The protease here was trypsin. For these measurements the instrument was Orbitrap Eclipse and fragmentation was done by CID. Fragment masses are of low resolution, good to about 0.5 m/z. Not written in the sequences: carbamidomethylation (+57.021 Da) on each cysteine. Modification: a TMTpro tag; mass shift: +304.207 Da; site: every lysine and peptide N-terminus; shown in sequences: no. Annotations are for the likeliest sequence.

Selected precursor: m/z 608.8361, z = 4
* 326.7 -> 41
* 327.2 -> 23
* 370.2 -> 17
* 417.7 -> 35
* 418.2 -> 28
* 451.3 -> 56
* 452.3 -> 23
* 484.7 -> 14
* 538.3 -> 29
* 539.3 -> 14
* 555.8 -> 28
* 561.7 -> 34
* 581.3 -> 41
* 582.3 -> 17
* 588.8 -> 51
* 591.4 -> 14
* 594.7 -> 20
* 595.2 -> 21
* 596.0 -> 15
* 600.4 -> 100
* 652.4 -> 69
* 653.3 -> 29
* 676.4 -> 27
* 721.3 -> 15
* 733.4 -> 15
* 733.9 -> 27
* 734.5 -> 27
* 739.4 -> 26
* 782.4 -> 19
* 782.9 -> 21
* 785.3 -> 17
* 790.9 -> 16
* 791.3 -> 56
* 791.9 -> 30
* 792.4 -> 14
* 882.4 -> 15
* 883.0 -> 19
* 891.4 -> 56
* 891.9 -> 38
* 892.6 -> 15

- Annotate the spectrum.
  y3 (652.4), y11++ (791.3), y1 (451.3), y13++ or b13++ (891.4), b2 (581.3), y3++ or b3++ (326.7), y3 isotope (653.3), y2 (538.3), y10++ (733.9), b4 (739.4), b2 isotope (582.3), b4-H2O (721.3), y2 isotope (539.3)

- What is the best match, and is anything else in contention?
  #1 M(+15.99)EASLDDPYILIVNSK | near certain

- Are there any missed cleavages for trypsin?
  No.